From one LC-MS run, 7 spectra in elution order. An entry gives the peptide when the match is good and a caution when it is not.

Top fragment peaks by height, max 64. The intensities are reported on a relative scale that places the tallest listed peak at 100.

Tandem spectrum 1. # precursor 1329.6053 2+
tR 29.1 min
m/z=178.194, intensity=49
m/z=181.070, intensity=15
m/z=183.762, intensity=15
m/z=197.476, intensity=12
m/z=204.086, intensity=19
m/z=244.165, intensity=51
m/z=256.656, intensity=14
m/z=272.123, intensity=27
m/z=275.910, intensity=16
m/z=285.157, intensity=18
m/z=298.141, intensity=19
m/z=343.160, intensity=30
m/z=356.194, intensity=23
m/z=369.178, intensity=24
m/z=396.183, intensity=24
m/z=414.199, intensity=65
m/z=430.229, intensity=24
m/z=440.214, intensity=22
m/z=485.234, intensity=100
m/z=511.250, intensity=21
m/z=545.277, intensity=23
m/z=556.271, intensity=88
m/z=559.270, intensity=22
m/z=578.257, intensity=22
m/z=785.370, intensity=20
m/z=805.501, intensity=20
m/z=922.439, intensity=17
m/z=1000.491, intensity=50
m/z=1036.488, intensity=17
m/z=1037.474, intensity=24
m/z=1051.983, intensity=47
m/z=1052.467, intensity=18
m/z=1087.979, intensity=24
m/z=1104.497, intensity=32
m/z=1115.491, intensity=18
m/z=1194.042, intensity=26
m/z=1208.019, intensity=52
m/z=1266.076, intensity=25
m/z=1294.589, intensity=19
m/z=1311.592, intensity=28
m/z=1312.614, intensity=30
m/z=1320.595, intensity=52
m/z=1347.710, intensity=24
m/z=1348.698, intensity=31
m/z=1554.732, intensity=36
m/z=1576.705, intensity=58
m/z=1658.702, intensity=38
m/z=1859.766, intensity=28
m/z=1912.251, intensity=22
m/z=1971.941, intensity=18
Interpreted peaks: 244.165 is y2 +PK | 430.229 is y4 +GE | 559.270 is y5 +E | 1000.491 is y9 | 1554.732 is y15 | 1051.983 is y21++ | 1194.042 is y25++ | 272.123 is b3 +AAE | 343.160 is b4 +A | 414.199 is b5 +A | 485.234 is b6 +A | 556.271 is b7 +A | 1104.497 is b13 | 1658.702 is b19 | 1208.019 is b26++ | 396.183 is b5-H2O | 1320.595 is precursor-H2O++ | 285.157 is int(AAAA)
Top candidate: AAEAAAAPAESAAPAAGEEPSKEEGEPK and a sodium ion in place of a proton (+21.982 Da), position not fixed by the fragments, 40%

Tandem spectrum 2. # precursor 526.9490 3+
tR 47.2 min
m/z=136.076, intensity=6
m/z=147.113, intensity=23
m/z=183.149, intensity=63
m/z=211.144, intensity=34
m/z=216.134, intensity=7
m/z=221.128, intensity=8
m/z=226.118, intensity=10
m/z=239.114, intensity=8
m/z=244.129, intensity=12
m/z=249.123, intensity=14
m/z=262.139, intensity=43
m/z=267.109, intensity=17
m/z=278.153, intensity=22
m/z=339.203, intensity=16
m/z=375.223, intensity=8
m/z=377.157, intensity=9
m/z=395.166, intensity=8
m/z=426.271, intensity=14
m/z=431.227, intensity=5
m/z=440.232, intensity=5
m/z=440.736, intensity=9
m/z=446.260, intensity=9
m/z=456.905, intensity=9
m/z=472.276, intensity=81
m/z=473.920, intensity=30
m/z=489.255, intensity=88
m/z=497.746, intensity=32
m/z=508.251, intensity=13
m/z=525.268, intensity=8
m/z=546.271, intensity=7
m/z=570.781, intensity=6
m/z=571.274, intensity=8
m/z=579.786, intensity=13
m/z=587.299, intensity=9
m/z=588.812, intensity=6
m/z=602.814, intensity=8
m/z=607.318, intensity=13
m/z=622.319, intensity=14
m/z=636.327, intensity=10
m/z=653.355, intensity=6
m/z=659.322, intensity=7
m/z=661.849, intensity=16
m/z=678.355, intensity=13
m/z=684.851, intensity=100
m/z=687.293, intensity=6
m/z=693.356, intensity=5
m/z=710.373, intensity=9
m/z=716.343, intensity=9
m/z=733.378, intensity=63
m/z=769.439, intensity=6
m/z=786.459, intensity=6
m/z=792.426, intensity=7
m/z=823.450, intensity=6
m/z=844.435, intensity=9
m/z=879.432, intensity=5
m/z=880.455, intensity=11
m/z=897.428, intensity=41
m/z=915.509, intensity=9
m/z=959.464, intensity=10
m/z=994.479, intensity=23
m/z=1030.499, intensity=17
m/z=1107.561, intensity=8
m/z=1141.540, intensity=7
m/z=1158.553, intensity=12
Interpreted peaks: 147.113 is y1 +K | 262.139 is y2 +S(fo) | 375.223 is y3 +I | 472.276 is y4 +P | 587.299 is y5 +D | 716.343 is y6 +E | 844.435 is y7 +K | 959.464 is y8 +D | 1030.499 is y9 +A | 1158.553 is y10 +Q | 579.786 is y10++ | 636.327 is y11++ +L | 684.851 is y12++ +P | 456.905 is y12+++ | 733.378 is y13++ +P | 489.255 is y13+++ | 211.144 is b2 +IP | 1107.561 is b10 | 602.814 is b11++ +P | 244.129 is y2-H2O | 1141.540 is y10-NH3 | 570.781 is y10-H2O++ | 571.274 is y10-NH3++ | 183.149 is a2 | 339.203 is int(PLQ) | 525.268 is int(PLQAD) | 622.319 is int(PPLQAD) | 653.355 is int(PLQADK)
Top candidate: IPPLQADKEDPIS(fo)K, 90%
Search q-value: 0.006

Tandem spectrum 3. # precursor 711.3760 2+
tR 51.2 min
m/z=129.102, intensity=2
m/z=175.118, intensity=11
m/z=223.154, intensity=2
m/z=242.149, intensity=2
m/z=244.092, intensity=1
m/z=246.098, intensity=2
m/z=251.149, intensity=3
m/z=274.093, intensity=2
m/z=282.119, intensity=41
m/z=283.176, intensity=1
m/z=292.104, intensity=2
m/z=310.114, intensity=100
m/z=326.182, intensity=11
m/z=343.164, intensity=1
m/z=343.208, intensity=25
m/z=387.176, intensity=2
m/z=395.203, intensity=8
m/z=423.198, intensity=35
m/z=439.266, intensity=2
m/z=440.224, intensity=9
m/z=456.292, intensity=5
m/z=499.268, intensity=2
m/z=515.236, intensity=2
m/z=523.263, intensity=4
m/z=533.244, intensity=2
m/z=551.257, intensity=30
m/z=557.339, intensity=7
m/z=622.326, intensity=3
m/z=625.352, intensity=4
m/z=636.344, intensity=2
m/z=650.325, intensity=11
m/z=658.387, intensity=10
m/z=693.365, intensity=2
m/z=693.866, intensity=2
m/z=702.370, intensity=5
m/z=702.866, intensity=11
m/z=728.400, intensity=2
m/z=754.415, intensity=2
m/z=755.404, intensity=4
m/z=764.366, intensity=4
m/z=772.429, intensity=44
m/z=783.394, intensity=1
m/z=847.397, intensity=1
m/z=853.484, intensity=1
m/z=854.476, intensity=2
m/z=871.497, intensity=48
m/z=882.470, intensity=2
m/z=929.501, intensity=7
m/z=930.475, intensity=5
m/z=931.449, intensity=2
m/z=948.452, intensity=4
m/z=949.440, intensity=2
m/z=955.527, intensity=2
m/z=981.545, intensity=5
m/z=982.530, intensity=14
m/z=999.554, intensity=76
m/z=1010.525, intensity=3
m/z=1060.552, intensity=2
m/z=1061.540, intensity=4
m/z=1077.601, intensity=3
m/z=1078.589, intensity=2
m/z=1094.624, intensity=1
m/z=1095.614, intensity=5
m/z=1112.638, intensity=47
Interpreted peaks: 175.118 is y1 +R | 343.208 is y3 +PA | 456.292 is y4 +L | 557.339 is y5 +T | 658.387 is y6 +T | 772.429 is y7 +N | 871.497 is y8 +V | 999.554 is y9 +Q | 1112.638 is y10 +L | 625.352 is y11++ +H | 310.114 is b3 +(fo)-SGH | 423.198 is b4 +L | 551.257 is b5 +Q | 650.325 is b6 +V | 764.366 is b7 +N | 326.182 is y3-NH3 | 439.266 is y4-NH3 | 754.415 is y7-H2O | 755.404 is y7-NH3 | 853.484 is y8-H2O | 854.476 is y8-NH3 | 981.545 is y9-H2O | 982.530 is y9-NH3 | 1094.624 is y10-H2O | 1095.614 is y10-NH3 | 292.104 is b3-H2O | 533.244 is b5-H2O | 847.397 is b8-H2O | 948.452 is b9-H2O | 949.440 is b9-NH3 | 1061.540 is b10-H2O | 282.119 is a3 | 395.203 is a4 | 523.263 is a5 | 622.326 is a6 | 702.370 is precursor-H2O++ | 702.866 is precursor-NH3++ | 223.154 is int(HL-CO) | 242.149 is int(LQ) | 251.149 is int(HL)
Top candidate: (fo)-SGHLQVNTTLPAR, 80% / S(fo)GHLQVNTTLPAR, 10%
Localization is not certain.

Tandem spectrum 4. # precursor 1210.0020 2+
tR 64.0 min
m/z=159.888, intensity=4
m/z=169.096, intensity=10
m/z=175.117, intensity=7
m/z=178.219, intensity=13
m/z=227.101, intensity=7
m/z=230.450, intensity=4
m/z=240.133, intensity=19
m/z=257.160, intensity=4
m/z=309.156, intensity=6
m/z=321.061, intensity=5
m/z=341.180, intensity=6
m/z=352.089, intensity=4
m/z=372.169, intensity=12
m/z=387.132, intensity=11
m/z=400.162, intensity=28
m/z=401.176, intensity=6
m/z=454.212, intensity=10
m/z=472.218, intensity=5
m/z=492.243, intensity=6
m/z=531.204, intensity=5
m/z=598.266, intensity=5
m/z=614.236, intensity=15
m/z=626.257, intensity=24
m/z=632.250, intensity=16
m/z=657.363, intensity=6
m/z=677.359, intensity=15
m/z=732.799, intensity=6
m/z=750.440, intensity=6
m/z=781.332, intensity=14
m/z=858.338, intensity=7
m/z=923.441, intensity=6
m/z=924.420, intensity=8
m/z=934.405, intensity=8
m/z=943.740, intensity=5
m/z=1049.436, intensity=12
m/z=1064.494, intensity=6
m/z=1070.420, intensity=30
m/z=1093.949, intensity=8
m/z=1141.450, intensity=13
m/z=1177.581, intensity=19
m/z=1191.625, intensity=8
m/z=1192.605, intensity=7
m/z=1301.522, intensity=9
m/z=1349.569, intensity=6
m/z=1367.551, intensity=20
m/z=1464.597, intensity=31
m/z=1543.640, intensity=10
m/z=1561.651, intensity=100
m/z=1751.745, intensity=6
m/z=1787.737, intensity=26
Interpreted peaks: 1070.420 is y9 | 1141.450 is y10 +A | 1367.551 is y12 +PE | 1464.597 is y13 +P | 732.799 is y13++ | 1561.651 is y14 +P | 781.332 is y14++ | 1787.737 is y16 +PE | 1093.949 is y20++ | 401.176 is b4 | 472.218 is b5 +A | 632.250 is b6 +C(cam) | 858.338 is b8 +PE | 1349.569 is b13 | 1543.640 is y14-H2O | 454.212 is b5-H2O | 614.236 is b6-H2O | 169.096 is int(PA) | 227.101 is int(PE) | 240.133 is int(PAA) | 341.180 is int(TPAA) | 387.132 is int(C(cam)PE) | 400.162 is int(PAAC(cam)) | 492.243 is int(PPPEA) | 626.257 is int(PAAC(cam)PE)
Top candidate: MTPAAC(cam)PEPPPEAPTEDDHDEL, 90%
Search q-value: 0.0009

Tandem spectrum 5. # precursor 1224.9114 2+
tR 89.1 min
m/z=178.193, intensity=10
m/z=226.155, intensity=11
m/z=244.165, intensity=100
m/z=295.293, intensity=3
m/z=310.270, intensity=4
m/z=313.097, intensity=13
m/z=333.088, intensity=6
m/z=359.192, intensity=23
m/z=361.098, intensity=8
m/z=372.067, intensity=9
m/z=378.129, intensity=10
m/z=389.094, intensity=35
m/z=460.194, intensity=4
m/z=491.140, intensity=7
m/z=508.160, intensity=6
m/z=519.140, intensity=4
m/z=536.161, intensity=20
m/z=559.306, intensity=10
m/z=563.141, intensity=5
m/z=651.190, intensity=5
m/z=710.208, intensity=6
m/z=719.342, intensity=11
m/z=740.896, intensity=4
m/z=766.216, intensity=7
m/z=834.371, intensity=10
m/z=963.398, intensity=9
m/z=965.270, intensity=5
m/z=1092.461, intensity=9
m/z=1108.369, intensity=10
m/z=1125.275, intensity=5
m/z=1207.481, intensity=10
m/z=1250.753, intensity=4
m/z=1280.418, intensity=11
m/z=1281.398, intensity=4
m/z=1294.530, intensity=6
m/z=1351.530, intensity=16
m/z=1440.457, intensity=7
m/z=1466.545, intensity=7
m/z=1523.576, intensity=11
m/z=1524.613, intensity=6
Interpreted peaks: 244.165 is y2 +PK | 359.192 is y3 +D | 559.306 is y5 +SI | 719.342 is y6 +C(cam) | 834.371 is y7 +D | 963.398 is y8 +E | 1092.461 is y9 +E | 1207.481 is y10 +D | 1351.530 is y12 +GS | 1466.545 is y13 +D | 1523.576 is y14 +G | 389.094 is b3 +C(cam)N(-nh3)M | 536.161 is b4 +F | 651.190 is b5 +D | 766.216 is b6 +D | 226.155 is y2-H2O | 372.067 is b3-NH3 | 519.140 is b4-NH3 | 965.270 is b8-H2O | 361.098 is a3 | 333.088 is int(DC(cam)G) | 378.129 is int(FDD)
Top candidate: C(cam)N(-nh3)MFDDC(cam)GDGSDEEDC(cam)SIDPK, 70%

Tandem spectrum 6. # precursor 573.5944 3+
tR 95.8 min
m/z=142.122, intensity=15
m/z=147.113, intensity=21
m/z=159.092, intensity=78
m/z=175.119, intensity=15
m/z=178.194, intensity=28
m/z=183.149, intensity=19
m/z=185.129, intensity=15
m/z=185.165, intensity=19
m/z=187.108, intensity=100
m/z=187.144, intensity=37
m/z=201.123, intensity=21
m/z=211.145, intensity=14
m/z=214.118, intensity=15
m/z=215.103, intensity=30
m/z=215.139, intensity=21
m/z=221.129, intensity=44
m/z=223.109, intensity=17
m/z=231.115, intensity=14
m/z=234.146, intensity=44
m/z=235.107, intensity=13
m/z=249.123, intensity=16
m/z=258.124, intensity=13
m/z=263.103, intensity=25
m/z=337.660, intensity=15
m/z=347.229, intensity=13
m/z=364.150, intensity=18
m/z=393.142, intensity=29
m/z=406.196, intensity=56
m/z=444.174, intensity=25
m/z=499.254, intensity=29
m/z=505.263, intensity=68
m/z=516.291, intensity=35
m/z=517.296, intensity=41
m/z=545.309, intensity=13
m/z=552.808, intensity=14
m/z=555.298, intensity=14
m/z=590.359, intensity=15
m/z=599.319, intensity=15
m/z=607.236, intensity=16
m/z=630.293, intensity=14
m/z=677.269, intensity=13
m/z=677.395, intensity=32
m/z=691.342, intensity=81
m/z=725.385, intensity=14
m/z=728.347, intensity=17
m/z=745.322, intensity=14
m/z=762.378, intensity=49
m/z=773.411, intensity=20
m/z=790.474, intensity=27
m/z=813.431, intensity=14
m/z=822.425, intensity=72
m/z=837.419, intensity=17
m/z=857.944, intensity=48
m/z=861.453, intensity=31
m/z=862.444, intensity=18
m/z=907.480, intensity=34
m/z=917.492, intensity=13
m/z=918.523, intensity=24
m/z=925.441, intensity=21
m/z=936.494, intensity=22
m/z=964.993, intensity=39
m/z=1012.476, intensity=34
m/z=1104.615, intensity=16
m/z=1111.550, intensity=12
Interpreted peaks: 147.113 is y1 +K | 234.146 is y2 +S | 406.196 is y4 +GD | 505.263 is y5 +V | 691.342 is y6 +W | 762.378 is y7 +A | 925.441 is y8 +Y | 1012.476 is y9 +S | 1111.550 is y10 +V | 215.103 is b2 +DV | 444.174 is b4 +ND | 607.236 is b5 +Y | 337.660 is y6-NH3++ | 187.108 is a2 | 393.142 is int(NDY) | 159.092 is immonium W
Top candidate: DVNDYVSYAWVGDSK isolated at M+1, 99%
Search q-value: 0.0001

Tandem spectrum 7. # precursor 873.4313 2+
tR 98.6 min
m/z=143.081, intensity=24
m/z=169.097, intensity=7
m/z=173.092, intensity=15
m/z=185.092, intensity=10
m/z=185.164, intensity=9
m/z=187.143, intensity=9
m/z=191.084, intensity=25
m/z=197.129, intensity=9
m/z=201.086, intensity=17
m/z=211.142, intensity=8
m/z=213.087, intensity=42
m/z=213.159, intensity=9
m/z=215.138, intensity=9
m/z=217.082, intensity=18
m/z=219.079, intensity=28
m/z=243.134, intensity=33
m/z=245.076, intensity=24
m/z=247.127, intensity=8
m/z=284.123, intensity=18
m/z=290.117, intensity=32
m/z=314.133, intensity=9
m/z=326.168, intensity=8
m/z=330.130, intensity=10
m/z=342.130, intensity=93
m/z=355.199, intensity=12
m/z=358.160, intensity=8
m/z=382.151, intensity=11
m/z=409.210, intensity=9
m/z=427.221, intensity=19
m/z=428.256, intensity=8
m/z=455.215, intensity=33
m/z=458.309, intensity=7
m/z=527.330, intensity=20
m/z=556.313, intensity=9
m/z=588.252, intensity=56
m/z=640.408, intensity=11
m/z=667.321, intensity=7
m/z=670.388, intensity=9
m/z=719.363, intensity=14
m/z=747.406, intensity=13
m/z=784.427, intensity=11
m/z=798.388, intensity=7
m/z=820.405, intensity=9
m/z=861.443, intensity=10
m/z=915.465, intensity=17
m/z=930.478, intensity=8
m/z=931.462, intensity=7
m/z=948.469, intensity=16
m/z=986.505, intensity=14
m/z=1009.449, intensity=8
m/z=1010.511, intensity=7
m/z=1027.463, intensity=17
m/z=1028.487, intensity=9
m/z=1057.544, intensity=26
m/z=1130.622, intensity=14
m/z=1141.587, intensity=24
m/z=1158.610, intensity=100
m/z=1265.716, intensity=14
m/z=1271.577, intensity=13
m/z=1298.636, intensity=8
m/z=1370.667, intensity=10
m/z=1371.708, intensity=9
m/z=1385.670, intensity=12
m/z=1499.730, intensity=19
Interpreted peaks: 247.127 is y2 +ID | 588.252 is y5 +PDE | 798.388 is y7 +PL | 747.406 is b6 | 861.443 is b7 +N | 948.469 is b8 +S | 1158.610 is b10 +PL | 1499.730 is b13 +PDE | 358.160 is y3-H2O | 930.478 is b8-H2O | 931.462 is b8-NH3 | 1028.487 is b9-NH3 | 1141.587 is b10-NH3 | 1130.622 is a10 | 326.168 is int(LPD) | 342.130 is int(PDE) | 455.215 is int(LPDE)
Top candidate: KLDNYLNSPLPDEID, 85%
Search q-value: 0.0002

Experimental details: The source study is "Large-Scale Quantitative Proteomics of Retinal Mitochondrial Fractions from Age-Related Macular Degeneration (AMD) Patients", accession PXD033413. Origin (species): Homo sapiens. Proteins were digested with trypsin. The data come from Orbitrap Fusion Lumos.